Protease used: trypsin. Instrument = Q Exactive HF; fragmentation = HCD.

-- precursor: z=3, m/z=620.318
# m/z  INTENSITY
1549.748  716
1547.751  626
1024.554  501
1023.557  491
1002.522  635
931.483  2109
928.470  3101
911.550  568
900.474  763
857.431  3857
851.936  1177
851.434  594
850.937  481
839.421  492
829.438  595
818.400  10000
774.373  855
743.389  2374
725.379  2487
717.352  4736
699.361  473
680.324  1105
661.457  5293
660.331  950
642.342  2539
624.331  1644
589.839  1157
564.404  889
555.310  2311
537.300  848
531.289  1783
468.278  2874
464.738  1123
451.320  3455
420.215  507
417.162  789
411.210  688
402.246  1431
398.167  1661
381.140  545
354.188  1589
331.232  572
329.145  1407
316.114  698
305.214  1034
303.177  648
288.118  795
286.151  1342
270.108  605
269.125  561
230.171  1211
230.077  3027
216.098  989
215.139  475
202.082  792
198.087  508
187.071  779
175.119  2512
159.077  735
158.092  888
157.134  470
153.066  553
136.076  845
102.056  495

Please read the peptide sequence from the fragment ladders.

Taking the precursor at m/z 620.318 with its charge of 3+, we get a neutral mass of 1857.932 Da.

y-ion series, C-terminus onward, starting at 19.018 (water plus a proton):
y1 175.119: +156.101 = R
y2 303.177: +128.058 = Q
y3 402.246: +99.069 = V
y4 531.289: +129.043 = E
y5 660.331: +129.042 = E
y6 717.352: +57.021 = G
y7 818.400: +101.048 = T
y8 931.483: +113.083 = L/I
y9 1002.522: +71.039 = A
From the final y ion to the whole peptide (MH+): 856.42 = an unresolved gap

The b series goes from the N-terminus, and its starting value is a proton (1.007):
b1 468.278: +467.271 = Y with the terminal +304.21
b2 555.310: +87.032 = S
b3 642.342: +87.032 = S
b4 743.389: +101.047 = T
b5 857.431: +114.042 = N
b6 928.470: +71.039 = A

Record: peptide [TMTpro]-YSSTNAITGEEVQR, matched; mass 1857.939 Da, calculated. These steps cannot tell L from I.

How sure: 99%
Fragment ions: 102.056 = imm. E, 136.076 = imm. Y, 158.092 = y1-NH3, 159.077 = internal-TG, 175.119 = y1, 187.071 = internal-GE, 198.087 = internal-TN-H2O, 215.139 = internal-IT, 216.098 = internal-TN, 270.108 = internal-TGE-H2O, 286.151 = y2-NH3, 288.118 = internal-TGE, 303.177 = y2, 305.214 = cleaved tag, 316.114 = internal-GEE, 402.246 = y3, 417.162 = internal-TGEE, 468.278 = b1, 531.289 = y4, 537.300 = b2-H2O, 555.310 = b2, 624.331 = b3-H2O, 642.342 = b3, 660.331 = y5, 717.352 = y6, 725.379 = b4-H2O, 743.389 = b4, 818.400 = y7, 829.438 = a5, 839.421 = b5-H2O, 857.431 = b5, 900.474 = a6, 928.470 = b6, 931.483 = y8, 1002.522 = y9